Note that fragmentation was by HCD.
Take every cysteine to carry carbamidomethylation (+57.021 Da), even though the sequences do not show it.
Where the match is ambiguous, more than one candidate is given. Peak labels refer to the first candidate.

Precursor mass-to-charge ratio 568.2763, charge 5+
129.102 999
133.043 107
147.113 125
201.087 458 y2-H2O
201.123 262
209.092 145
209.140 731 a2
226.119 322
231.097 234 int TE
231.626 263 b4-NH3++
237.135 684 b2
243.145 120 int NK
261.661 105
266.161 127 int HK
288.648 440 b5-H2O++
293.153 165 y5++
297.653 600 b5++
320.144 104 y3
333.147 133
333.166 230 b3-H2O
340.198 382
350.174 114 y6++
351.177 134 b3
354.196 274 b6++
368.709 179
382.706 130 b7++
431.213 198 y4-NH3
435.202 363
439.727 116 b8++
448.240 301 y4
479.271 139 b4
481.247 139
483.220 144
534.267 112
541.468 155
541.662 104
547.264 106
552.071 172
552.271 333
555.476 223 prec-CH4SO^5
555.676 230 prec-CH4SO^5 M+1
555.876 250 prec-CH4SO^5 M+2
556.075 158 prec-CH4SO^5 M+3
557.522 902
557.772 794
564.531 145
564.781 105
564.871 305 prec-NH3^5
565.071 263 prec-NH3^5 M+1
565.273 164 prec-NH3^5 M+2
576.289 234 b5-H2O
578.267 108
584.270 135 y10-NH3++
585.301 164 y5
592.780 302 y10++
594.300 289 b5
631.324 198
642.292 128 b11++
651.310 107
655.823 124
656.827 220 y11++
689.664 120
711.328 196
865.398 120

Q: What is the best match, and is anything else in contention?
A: HVNKDLGNM(ox)EENKKLEENNHKTEA (confident, 99%)

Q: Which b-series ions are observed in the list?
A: b2, b3, b4, b5, b6, b7, b8 and b11.

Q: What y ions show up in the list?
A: y3, y4, y5, y6, y10 and y11.